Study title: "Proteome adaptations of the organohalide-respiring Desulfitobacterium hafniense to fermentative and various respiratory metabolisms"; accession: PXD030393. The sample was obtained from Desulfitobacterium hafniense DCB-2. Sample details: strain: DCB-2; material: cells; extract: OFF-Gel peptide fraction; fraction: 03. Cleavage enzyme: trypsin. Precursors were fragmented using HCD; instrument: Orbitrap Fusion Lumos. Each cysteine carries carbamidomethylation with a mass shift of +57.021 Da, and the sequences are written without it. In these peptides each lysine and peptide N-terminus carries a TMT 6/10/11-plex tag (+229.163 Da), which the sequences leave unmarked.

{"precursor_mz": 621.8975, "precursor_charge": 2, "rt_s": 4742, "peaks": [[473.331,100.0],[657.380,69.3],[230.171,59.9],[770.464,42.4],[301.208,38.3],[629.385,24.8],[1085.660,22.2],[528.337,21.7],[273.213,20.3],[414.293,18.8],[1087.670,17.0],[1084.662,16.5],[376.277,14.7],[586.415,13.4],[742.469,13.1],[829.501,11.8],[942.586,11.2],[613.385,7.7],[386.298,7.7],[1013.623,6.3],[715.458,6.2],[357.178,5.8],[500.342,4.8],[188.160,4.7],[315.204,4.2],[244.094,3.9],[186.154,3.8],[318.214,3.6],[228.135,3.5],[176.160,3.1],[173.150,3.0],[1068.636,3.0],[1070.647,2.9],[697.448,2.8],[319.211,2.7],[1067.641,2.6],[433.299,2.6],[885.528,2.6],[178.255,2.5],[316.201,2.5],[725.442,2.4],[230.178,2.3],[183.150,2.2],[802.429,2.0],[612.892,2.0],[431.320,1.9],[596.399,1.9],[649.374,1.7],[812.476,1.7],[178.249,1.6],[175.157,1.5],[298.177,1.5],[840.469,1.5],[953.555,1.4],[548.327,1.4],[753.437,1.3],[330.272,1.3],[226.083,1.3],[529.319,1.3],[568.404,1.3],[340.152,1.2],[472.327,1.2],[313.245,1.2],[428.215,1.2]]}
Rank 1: ALNELPK
Reliability: 0.99
Modified residues: only the fixed ones
Error: +4.4 ppm
Explained intensity: 79%
Backbone bonds with an ion: 6 of 6
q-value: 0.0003
Order taken from the database: none
Annotated peaks:
m/z 226.083: internal-NE-H2O
m/z 228.135: internal-LN
m/z 230.171: cleaved tag
m/z 244.094: internal-NE
m/z 273.213: a1
m/z 301.208: b1
m/z 357.178: internal-LNE
m/z 376.277: y1
m/z 386.298: a2
m/z 414.293: b2
m/z 473.331: y2
m/z 500.342: a3
m/z 528.337: b3
m/z 568.404: y3-H2O
m/z 586.415: y3
m/z 612.892: p-H2O 2+
m/z 613.385: p-NH3 2+
m/z 629.385: a4
m/z 657.380: b4
m/z 697.448: y4-H2O
m/z 715.458: y4
m/z 742.469: a5
m/z 753.437: b5-NH3
m/z 770.464: b5
m/z 812.476: y5-NH3
m/z 829.501: y5
m/z 942.586: y6